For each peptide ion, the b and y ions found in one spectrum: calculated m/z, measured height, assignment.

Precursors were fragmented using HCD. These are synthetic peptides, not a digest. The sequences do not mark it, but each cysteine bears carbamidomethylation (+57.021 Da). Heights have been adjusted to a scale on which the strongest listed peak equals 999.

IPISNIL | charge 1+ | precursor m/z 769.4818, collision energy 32
211.144	739	b2
245.186	80	y2
324.228	270	b3
359.229	10	y3
411.260	150	b4
446.261	80	y4
525.303	999	b5
638.387	519	b6
656.398	450	y6

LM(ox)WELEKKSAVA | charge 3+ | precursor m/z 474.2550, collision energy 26
189.123	50	y2
261.127	160	b2
302.195	20	y6^2
366.716	10	y7^2
423.258	80	y8^2
447.206	30	b3
475.287	30	y5
487.779	50	y9^2
576.249	120	b4
580.819	999	y10^2
603.382	60	y6
616.821	70	b10^2
654.337	879	y11^2
666.355	70	b11^2
689.333	30	b5
732.425	50	y7
818.375	10	b6
845.509	80	y8
974.552	40	y9

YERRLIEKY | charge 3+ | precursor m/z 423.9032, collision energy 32
182.081	519	y1
293.113	30	b2
303.161	130	b4^2
310.176	80	y2
359.703	110	b5^2
416.245	160	b6^2
439.219	20	y3
480.767	669	b7^2
544.814	919	b8^2
553.819	999	y8^2
960.526	30	b7

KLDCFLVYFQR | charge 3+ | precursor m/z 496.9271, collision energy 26
175.119	30	y1
225.627	20	y3^2
303.178	100	y2
307.158	190	y4^2
332.660	30	b5^2
356.692	40	y5^2
357.213	10	b3
389.202	50	b6^2
438.736	10	b7^2
450.246	410	y3
517.244	120	b4
613.309	999	y4
664.312	490	b5
712.378	430	y5
777.396	539	b6
825.462	40	y6
876.465	230	b7
1039.528	20	b8

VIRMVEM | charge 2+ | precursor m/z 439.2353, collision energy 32
150.058	999	y1
213.160	70	b2
250.654	60	b4^2
279.101	30	y2
369.261	470	b3
500.301	529	b4
599.370	729	b5
665.311	589	y5
728.412	839	b6
778.395	300	y6

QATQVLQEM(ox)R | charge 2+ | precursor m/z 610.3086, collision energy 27
175.119	70	y1
200.103	270	b2
301.151	170	b3
322.154	140	y2
346.673	20	y5^2
429.209	70	b4
451.197	250	y3
460.237	50	y7^2
510.761	110	y8^2
528.278	80	b5
579.255	599	y4
641.362	40	b6
692.340	999	y5
769.420	20	b7
791.408	440	y6
919.467	190	y7
1020.514	350	y8
1091.551	40	y9

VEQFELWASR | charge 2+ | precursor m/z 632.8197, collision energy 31
175.119	100	y1
229.118	470	b2
262.151	180	y2
316.679	10	y5^2
333.188	460	y3
357.177	300	b3
504.245	50	b4
518.764	20	y8^2
519.267	779	y4
632.352	709	y5
746.372	10	b6
761.394	709	y6
908.462	999	y7
1036.521	669	y8
1165.564	120	y9